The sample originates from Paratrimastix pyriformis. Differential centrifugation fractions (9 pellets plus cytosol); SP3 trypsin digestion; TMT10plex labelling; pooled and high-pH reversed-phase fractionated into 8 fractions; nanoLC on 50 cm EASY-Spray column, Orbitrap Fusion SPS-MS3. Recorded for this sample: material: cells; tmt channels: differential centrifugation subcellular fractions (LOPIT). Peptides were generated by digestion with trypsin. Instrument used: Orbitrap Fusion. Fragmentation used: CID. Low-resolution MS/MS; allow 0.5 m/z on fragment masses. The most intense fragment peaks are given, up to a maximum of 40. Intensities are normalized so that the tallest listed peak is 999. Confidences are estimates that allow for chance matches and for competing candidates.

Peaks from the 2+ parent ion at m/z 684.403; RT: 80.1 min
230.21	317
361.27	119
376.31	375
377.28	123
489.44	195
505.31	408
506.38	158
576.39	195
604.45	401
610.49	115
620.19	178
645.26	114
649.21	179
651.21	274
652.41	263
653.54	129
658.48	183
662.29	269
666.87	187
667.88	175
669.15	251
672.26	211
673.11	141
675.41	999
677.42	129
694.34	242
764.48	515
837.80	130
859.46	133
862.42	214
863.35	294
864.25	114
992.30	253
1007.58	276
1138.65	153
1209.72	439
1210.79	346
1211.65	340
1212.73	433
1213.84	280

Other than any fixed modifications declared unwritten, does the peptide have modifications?
Yes, this peptide carries a TMT 6/10/11-plex tag on the N-terminus and a TMT 6/10/11-plex tag on K9.

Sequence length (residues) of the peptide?
The peptide is 9 residues long.

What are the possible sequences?
(tmt)-MGSVSTSLK(tmt)
Confidence: high

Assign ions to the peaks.
361.27 is b1, 376.31 is y1, 377.28 is y1 M+1, 489.44 is y2, 505.31 is b3, 506.38 is b3 M+1, 576.39 is y3, 604.45 is b4, 675.41 is precursor-H2O++, 677.42 is y4, 764.48 is y5, 1007.58 is y8